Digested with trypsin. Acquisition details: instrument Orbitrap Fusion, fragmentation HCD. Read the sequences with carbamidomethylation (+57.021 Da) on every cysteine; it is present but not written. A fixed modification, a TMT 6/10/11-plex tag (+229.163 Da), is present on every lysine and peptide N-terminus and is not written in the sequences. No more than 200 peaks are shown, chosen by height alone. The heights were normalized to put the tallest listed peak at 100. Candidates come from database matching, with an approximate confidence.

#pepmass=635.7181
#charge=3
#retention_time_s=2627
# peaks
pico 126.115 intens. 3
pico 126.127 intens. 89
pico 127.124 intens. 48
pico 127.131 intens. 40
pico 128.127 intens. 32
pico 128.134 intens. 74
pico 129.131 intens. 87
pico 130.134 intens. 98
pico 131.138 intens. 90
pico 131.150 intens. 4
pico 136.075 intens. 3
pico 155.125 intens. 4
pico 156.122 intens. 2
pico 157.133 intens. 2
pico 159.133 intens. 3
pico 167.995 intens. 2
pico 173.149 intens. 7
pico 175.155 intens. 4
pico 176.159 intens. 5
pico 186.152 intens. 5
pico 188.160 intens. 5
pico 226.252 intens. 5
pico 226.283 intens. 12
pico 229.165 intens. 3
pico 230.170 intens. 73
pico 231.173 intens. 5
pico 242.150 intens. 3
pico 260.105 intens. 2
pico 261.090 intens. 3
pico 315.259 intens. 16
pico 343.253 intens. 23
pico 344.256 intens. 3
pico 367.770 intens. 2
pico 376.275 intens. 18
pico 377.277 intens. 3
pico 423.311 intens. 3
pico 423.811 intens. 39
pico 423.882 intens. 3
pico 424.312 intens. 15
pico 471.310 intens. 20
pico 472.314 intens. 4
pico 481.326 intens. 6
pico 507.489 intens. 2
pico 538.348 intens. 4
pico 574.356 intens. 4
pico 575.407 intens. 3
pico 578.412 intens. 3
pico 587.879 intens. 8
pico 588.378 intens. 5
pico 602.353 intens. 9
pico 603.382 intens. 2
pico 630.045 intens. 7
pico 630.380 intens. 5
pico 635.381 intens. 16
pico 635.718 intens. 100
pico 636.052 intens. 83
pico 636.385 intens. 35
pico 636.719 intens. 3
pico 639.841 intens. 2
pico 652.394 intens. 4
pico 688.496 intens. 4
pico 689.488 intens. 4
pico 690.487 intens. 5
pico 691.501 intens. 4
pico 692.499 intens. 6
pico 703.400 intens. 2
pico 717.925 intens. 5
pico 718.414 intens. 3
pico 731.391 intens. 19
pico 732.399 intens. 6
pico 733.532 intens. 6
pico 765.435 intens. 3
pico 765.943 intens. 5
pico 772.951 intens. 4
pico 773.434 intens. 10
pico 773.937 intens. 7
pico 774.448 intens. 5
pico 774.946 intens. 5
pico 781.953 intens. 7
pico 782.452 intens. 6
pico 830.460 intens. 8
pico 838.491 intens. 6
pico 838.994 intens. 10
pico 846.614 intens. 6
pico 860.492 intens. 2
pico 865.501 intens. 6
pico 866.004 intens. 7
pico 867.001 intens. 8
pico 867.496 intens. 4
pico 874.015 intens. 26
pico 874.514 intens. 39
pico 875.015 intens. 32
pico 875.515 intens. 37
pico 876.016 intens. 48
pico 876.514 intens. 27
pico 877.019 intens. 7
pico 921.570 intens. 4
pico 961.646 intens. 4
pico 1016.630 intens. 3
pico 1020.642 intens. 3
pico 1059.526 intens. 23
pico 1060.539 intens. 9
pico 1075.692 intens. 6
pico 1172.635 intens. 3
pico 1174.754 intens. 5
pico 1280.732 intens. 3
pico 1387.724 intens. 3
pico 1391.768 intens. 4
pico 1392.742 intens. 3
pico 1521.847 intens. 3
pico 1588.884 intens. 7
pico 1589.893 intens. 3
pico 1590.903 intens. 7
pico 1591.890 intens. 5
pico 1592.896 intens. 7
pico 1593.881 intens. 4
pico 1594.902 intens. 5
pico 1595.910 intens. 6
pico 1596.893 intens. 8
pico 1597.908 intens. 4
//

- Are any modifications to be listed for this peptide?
  No, none.

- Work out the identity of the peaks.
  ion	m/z
reporter ion	126.115
reporter ion	126.127
reporter ion	127.124
reporter ion	127.131
reporter ion	128.127
reporter ion	128.134
reporter ion	129.131
reporter ion	130.134
reporter ion	131.138
reporter ion	131.150
whole tag	230.170
whole tag+i	231.173
a1	315.259
b1	343.253
b1+i	344.256
y1	376.275
y1+i	377.277
y3(2+)	423.811
y3(2+)+i	424.312
b2	471.310
b2+i	472.314
y4(2+)	481.326
y5(2+)	538.348
a3	574.356
y6(2+)	587.879
y6(2+)+i	588.378
b3	602.353
parent-NH3(3+)	630.045
parent-NH3(3+)+i	630.380
parent(3+)	635.718
parent(3+)+i	636.052
parent(3+)+2i	636.385
parent(3+)+3i	636.719
y7(2+)	652.394
a4	703.400
y8(2+)	717.925
b4	731.391
b4+i	732.399
y2	733.532
b9(2+)	765.435
b9(2+)+i	765.943
y9-H2O(2+)	772.951
y9-NH3(2+)	773.434
y9-NH3(2+)+i	773.937
y9(2+)	781.953
y9(2+)+i	782.452
b5	830.460
y3	846.614
y4	961.646
b7	1059.526
y5	1075.692
b8	1172.635
y6	1174.754

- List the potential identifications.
  LQMEVNDIKK
Probability: 99%
Not ruled out: none

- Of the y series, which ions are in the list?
  y1, y2, y3, y4, y5, y6, y7, y8 and y9.

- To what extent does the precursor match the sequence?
  A theoretical m/z of 635.7197 puts the error at -2.6 ppm.